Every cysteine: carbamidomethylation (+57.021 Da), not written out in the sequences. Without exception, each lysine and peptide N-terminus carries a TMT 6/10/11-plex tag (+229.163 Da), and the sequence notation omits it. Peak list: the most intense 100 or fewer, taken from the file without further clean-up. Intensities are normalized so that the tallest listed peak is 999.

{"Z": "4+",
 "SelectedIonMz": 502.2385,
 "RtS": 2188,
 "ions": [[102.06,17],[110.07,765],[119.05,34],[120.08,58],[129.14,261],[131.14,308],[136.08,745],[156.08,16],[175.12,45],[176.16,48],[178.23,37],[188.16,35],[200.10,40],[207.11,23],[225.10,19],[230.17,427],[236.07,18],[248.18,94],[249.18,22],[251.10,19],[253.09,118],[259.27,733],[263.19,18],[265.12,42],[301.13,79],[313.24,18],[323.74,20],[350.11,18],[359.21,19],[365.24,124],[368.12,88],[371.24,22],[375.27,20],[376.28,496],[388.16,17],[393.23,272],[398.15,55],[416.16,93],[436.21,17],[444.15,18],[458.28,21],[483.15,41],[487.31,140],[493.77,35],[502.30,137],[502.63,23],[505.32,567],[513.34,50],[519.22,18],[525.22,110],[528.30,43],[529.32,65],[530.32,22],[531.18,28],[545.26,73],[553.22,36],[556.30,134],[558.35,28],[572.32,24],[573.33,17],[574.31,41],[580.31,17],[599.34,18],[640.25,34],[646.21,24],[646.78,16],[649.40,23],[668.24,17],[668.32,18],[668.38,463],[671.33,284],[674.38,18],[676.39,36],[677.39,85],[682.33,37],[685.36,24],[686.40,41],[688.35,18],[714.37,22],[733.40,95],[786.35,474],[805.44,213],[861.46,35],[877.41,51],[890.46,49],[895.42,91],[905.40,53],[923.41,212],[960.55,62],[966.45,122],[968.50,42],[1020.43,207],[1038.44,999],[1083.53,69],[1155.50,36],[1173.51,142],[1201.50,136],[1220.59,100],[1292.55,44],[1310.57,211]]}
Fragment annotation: y1+ +K at 376.28 | y2+ +E at 505.32 | y3+ +Y at 668.38 | y4+ +H at 805.44 | y5+ +Y at 968.50 | y6+ +D at 1083.53 | y7+ +H at 1220.59 | y8++ +D at 668.32 | b1+ +Y at 393.23 | b2+ +Y at 556.30 | b3+ +D at 671.33 | b4+ +D at 786.35 | b5+ +H at 923.41 | b6+ +D at 1038.44 | b7+ +Y at 1201.50 | y2-H2O+ at 487.31 | b5-H2O+ at 905.40 | b6-H2O+ at 1020.43 | a1+ at 365.24 | a2+ at 528.30 | a5+ at 895.42 | a7+ at 1173.51 | int. DH-CO at 225.10 | int. DH at 253.09 | int. YH at 301.13 | int. DDH at 368.12 | int. HDY at 416.16 | int. DDHD at 483.15 | int. YDDH at 531.18 | int. HDYH at 553.22 | E immonium at 102.06 | H immonium at 110.07 | Y immonium at 136.08 | tag ion at 230.17 | tag reporter at 129.14 | tag reporter at 131.14
Potential peptides:
1) YYDDHDYHYEK: 0.99
Modified residues: only the fixed ones | Calculated mass: 2004.9260 Da | Precursor mass error: -0.5 ppm | Cleavages seen: 10 of 10 | Protein: Uncharacterized protein YnzH (ynzH, O31802) | Protein's organism: Bacillus subtilis

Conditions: This one is from Bacillus subtilis PY79. The digest was prepared with trypsin. Instrument for these spectra: Orbitrap Fusion.